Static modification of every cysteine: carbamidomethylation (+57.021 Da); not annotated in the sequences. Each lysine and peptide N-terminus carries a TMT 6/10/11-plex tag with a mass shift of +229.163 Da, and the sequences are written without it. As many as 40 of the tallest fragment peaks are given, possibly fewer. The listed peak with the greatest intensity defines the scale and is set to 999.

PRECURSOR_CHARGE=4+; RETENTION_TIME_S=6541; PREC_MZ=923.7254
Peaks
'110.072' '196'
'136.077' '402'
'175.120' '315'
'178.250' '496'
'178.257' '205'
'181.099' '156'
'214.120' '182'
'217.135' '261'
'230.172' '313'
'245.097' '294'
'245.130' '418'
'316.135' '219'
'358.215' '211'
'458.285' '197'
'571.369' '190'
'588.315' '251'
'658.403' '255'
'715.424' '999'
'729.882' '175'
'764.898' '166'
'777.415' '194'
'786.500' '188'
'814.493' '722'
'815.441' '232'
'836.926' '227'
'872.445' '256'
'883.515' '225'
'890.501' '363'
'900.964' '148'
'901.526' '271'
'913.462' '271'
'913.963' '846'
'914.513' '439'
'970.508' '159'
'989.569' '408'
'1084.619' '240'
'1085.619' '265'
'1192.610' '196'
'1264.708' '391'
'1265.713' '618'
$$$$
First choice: VELSGVSTTNVNLPFITM[+15.9949]TGEGPAHLDM[+31.9898]NITR
Reliability: very weak
Ion assignments:
* 110.07 = imm H
* 175.12 = y1+
* 230.17 = intact tag
* 358.22 = internal-LPF
* 458.29 = b2+
* 571.37 = b3+
* 658.40 = b4+
* 715.42 = b5+
* 786.50 = a6+
* 814.49 = b6+
* 883.52 = b7-H2O+
* 901.53 = b7+
* 1085.62 = b9-H2O+

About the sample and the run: The material is from Desulfitobacterium hafniense DCB-2. Proteins were subjected to digestion with trypsin. Fragmentation by HCD; spectra measured on Orbitrap Fusion Lumos.